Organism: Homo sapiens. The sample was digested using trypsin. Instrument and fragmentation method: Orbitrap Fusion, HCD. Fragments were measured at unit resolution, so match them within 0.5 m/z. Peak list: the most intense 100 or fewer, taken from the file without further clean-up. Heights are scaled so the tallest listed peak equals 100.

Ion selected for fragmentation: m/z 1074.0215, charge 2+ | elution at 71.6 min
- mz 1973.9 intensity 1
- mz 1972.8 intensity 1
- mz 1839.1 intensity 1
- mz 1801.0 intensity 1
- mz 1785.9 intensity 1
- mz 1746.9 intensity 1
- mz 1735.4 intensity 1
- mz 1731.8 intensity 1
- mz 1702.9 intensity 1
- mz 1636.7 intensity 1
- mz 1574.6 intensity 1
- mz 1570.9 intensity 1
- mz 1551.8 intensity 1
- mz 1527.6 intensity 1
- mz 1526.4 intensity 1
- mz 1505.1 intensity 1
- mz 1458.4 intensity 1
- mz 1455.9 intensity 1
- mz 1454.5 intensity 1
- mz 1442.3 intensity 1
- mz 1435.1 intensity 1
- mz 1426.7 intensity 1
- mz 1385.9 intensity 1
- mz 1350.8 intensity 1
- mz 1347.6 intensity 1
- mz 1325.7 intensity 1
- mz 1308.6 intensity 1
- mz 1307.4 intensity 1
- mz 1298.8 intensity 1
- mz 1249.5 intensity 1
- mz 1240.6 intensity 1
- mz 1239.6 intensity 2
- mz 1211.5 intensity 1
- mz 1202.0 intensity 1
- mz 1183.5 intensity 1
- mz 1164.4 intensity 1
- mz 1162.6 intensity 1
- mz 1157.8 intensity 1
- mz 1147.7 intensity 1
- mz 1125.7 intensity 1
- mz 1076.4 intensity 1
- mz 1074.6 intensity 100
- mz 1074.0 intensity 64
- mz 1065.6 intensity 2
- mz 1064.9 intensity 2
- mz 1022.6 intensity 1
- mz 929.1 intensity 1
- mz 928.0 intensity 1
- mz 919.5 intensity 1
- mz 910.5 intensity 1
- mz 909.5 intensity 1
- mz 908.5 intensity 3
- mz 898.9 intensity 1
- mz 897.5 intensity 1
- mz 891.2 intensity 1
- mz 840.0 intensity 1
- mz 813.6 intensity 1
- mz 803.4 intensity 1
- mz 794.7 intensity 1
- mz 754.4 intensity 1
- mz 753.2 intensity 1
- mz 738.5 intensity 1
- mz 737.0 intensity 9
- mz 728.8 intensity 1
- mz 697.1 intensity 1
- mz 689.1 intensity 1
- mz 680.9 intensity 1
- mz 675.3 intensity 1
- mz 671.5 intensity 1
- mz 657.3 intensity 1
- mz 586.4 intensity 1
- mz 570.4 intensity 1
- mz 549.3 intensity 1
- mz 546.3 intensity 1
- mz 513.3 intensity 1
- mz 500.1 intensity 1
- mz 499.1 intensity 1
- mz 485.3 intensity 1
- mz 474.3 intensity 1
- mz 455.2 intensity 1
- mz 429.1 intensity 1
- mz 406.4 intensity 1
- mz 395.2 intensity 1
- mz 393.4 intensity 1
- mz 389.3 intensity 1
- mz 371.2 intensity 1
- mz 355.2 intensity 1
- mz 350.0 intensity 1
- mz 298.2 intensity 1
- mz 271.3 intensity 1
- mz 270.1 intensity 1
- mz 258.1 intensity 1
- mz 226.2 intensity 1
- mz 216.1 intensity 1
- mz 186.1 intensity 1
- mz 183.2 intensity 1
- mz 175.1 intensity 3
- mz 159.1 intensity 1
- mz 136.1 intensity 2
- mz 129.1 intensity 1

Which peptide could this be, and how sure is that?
{"[+42.0106]-SYGPLDMYRNPGPSGPQLR": "99%"}

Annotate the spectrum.
m/z 136.1: immonium Y
m/z 175.1: y1
m/z 270.1: y2-18
m/z 271.3: y2-17
m/z 350.0: b3
m/z 429.1: b4-18
m/z 513.3: y4
m/z 570.4: y5
m/z 671.5: y12^2
m/z 675.3: b6
m/z 737.0: y13^2
m/z 754.4: y7
m/z 794.7: y14^2
m/z 908.5: y9
m/z 909.5: y9+i
m/z 928.0: y17^2
m/z 1022.6: y10
m/z 1064.9: precursor-18^2
m/z 1239.6: b10
m/z 1240.6: b10+i
m/z 1308.6: a11
m/z 1731.8: b16